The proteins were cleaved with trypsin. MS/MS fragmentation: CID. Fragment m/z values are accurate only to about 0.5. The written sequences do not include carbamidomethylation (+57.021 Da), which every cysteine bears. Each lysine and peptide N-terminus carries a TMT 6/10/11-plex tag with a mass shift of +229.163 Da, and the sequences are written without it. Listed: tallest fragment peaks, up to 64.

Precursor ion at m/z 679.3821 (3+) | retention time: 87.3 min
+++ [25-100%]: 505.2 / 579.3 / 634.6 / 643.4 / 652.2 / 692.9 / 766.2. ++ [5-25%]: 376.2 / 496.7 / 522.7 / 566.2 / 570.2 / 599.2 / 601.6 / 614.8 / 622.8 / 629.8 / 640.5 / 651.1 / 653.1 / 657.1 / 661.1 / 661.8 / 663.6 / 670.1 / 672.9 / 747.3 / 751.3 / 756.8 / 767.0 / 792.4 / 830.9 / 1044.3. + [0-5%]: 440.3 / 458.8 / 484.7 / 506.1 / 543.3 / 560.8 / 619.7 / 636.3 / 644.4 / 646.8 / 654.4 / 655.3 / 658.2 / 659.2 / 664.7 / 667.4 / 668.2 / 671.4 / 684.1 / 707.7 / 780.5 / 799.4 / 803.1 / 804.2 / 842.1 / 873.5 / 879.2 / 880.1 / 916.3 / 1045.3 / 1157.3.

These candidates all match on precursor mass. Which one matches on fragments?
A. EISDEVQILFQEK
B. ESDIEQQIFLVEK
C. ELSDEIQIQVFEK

C: ELSDEIQIQVFEK. b and y ions with a match: 4 for A, 4 for B and 12 for C.

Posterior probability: 0.99
Matched peaks:
y1+	376.2
y2+	505.2
y3+	652.2
y4+	751.3
y6++	496.7
y7++	560.8
b6+	916.3
b7+	1044.3
b7++	522.7
b8++	579.3
b9++	643.4
b10++	692.9
b11++	766.2
b9-H2O++	634.6
y2+ 13C	506.1
y3+ 13C	653.1
b7+ 13C	1045.3